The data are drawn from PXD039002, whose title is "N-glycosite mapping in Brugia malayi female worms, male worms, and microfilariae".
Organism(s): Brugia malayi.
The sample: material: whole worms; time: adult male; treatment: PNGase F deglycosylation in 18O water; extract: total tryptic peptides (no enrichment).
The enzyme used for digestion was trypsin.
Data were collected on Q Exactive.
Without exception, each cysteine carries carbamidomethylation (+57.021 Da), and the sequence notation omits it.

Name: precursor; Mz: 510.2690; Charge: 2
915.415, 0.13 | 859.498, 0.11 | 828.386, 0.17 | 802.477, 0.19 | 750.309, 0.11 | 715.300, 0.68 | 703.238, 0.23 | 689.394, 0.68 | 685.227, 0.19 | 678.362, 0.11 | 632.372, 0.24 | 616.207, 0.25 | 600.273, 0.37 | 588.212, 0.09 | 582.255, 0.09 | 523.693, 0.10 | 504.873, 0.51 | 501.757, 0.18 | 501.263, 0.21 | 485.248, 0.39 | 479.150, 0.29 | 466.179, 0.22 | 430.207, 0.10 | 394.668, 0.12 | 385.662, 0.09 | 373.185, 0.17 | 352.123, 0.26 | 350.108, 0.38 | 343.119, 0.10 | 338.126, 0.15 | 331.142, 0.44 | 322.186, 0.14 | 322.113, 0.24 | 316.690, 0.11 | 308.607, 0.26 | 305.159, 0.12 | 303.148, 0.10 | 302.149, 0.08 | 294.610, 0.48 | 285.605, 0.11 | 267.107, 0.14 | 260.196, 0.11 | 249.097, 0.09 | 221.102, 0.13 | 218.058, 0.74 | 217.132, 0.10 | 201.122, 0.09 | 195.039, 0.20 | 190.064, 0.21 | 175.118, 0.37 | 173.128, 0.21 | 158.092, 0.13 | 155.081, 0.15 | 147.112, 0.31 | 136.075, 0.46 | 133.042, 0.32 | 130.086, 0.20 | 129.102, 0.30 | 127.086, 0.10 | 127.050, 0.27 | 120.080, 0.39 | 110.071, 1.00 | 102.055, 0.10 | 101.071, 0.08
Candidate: CGLGPFQIK
Probability: 0.99
Formula: C46H74N12O12S
Precursor mass error: -3.5 ppm
Backbone bonds with an ion: 6 of 8
Fragment ions: imm Q 101.071, imm F 120.080, y1-H2O 129.102, y1-NH3 130.086, a1 133.042, y1 147.112, a2 190.064, b2 218.058, y2 260.196, GPF internal 302.149, a3 303.148, y5++ 316.690, b3 331.142, PFQ internal 373.185, GPFQ internal 430.207, prec-H2O++ 501.263, prec-NH3++ 501.757, y5 632.372, y6 689.394, y7 802.477, y8 859.498